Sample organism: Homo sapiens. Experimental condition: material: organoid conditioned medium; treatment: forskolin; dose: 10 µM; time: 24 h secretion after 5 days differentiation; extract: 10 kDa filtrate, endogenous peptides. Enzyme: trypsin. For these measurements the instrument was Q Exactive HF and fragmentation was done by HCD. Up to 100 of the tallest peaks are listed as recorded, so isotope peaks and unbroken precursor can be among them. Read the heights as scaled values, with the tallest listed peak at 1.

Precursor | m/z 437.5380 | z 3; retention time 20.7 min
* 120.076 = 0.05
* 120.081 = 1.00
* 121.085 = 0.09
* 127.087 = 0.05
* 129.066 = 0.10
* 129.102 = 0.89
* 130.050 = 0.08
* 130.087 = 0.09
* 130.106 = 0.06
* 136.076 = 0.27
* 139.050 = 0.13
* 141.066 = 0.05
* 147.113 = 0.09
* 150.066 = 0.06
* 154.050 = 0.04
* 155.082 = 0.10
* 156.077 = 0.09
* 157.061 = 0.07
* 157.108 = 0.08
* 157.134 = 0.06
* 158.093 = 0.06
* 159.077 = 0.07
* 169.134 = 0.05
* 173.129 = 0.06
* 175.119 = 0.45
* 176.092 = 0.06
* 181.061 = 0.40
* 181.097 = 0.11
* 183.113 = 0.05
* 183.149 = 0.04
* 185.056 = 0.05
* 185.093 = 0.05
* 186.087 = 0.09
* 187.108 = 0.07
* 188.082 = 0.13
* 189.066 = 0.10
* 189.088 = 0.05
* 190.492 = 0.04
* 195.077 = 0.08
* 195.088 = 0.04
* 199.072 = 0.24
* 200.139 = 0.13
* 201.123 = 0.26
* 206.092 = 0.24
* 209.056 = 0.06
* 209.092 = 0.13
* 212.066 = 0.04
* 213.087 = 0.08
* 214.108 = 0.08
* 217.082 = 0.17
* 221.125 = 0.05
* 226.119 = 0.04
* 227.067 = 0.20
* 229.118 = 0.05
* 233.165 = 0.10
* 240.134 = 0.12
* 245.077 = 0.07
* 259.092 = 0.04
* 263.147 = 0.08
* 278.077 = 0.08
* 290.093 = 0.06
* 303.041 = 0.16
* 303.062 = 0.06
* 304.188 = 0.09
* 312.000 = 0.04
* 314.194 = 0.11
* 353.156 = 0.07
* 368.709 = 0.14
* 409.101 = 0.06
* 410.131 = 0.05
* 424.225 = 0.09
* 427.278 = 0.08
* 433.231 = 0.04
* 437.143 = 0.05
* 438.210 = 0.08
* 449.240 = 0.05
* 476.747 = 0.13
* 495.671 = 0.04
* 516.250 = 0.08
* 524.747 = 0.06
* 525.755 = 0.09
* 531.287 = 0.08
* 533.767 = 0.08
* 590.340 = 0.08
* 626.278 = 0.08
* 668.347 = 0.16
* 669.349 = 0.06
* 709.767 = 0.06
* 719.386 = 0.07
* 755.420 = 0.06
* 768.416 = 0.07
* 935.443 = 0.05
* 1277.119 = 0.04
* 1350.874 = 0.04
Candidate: EDNSEEYIRR, 0.99
Formula: C53H83N17O22
Bonds covered: 6 of 9
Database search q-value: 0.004
Source protein: Exportin-2 (CSE1L, P55060)
Residues: 363-372
Species: Homo sapiens
Cleavage: one end was not made by the enzyme
Peak assignments: 136.076 [imm. Y], 157.108 [y(1)-H2O], 158.093 [y(1)-NH3], 175.119 [y(1)], 217.082 [a(2)], 227.067 [b(2)-H2O], 245.077 [b(2)], 304.188 [y(4)^2], 314.194 [y(2)-NH3], 368.709 [y(5)^2], 424.225 [y(6)-H2O^2], 427.278 [y(3)-NH3], 433.231 [y(6)^2], 476.747 [y(7)^2], 533.767 [y(8)^2], 590.340 [y(4)-NH3], 719.386 [y(5)-NH3]